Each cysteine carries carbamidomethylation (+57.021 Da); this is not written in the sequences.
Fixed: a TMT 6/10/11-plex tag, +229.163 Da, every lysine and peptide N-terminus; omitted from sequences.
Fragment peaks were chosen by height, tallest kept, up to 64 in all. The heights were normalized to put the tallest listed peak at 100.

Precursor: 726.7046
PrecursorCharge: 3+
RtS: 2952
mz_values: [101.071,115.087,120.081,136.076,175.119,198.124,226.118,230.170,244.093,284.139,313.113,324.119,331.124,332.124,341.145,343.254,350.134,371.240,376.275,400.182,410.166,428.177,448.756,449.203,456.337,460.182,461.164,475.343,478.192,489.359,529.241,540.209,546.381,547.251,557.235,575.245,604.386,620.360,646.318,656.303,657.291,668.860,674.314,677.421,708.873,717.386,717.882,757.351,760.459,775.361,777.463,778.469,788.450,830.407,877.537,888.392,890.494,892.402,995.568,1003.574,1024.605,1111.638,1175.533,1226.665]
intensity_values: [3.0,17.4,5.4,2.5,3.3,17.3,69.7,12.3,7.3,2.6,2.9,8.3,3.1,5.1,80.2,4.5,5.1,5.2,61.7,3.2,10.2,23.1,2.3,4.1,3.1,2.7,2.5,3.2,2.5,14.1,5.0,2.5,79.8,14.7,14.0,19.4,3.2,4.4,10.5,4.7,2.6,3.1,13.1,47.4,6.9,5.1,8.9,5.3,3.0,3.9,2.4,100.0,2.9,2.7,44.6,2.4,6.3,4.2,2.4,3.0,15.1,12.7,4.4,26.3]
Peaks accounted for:
175.12,y1 +R
892.40,y8
1175.53,y10 +PW
620.36,b3 +NIY
890.49,b6 +VGN
1003.57,b7 +L
136.08,immonium Y
230.17,cleaved tag
Top candidate: NIYVGNLPWSASEDEVR (confidence 90%)
Mods: only the fixed ones
Chemical formula: C94[13C]4H149N24[15N]O31
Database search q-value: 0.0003
Protein: RNA-binding protein (DQK91_13565, A0A6P1ZFQ6)
Position in protein: 4-20
Organism: Oceanidesulfovibrio marinus

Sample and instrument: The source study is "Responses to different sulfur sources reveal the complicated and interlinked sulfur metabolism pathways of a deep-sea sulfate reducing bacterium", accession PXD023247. Species of origin: Oceanidesulfovibrio marinus. The sample: run type: fraction series; strain: CS1; material: cells. Protease used: trypsin. Mass spectrometer: Q Exactive Plus. Fragmentation method: HCD.